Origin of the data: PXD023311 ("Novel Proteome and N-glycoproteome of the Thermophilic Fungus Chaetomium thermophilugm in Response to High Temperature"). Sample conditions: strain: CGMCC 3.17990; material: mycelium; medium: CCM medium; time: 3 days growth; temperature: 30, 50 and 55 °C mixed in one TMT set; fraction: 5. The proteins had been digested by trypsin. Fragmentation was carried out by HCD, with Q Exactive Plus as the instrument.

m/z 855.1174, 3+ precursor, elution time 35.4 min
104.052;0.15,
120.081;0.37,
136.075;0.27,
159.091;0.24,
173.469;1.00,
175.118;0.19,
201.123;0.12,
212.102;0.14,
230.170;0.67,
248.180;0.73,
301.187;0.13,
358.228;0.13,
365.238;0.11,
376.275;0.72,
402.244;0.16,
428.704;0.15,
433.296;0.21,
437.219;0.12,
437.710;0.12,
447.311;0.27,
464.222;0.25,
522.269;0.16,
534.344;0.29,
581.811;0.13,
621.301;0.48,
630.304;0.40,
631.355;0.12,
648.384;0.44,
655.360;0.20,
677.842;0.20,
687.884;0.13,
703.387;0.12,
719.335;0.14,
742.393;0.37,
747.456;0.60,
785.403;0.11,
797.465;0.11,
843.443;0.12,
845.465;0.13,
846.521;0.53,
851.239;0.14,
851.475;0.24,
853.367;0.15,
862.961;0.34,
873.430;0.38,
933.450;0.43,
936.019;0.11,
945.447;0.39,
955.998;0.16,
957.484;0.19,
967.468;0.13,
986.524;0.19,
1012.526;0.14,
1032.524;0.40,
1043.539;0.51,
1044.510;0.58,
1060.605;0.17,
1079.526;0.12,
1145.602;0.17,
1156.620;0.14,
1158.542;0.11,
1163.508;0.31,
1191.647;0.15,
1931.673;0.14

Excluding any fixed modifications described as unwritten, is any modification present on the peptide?
Yes, a TMT 6/10/11-plex tag on the N-terminus and a TMT 6/10/11-plex tag on K21.

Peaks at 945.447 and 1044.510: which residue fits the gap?
Measured gap 99.063 versus residue mass 99.068: a match to valine (V).

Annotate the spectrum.
376.28 [y1]; 230.17 [cleaved tag]; 747.46 [y5]; 1044.51 [b9]; 846.52 [y6]; 648.38 [y4]; 945.45 [b8]; 534.34 [y3]; 447.31 [y2]; 1060.61 [y8]; 104.05 [Imm-M]; 1191.65 [y9]; 845.47 [y14++]; 631.36 [y4-NH3]; 703.39 [y11++]; 1158.54 [b10]

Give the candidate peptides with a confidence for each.
* (+229.16)-EGGNAESAVNTLMDVVVNSAK(+229.16): high, 99%
Probably mixed in: (+229.16)-TPAENMIGLFVMNAQSDDQVR (3+, m/z 855.76): 175.12 [y1]; 402.24 [y3]; 742.39 [b5]; 873.43 [b6]; 1043.54 [b8]; 1156.62 [b9]; 1163.51 [y10]